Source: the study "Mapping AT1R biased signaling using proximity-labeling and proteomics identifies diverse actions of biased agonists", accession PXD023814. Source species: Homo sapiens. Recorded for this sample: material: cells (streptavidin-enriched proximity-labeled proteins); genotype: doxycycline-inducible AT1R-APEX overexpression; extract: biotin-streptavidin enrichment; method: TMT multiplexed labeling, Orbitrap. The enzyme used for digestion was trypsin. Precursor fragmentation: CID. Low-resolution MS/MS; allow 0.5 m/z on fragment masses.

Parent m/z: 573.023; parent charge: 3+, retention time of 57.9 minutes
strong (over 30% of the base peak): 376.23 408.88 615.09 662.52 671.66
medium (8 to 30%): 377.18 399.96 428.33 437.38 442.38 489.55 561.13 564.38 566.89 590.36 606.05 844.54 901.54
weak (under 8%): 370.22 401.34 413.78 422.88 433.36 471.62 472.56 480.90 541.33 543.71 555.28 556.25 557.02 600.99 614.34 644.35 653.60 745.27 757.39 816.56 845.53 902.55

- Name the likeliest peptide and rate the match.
  (tmt)-SLLTLSGPETLK(tmt)
P(correct): 99%

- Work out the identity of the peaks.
  376.23 -> y1; 590.36 -> y3; 816.56 -> y5; 408.88 -> y5^2; 437.38 -> y6^2; 480.90 -> y7^2; 757.39 -> b5; 844.54 -> b6; 422.88 -> b6^2; 901.54 -> b7; 564.38 -> b9^2; 615.09 -> b10^2; 671.66 -> b11^2; 428.33 -> y6-18^2; 413.78 -> b6-18^2; 442.38 -> b7-18^2; 555.28 -> b9-18^2; 606.05 -> b10-18^2; 662.52 -> b11-18^2; 377.18 -> y1 isotope; 845.53 -> b6 isotope; 902.55 -> b7 isotope

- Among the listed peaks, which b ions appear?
  b5, b6, b7, b9, b10 and b11.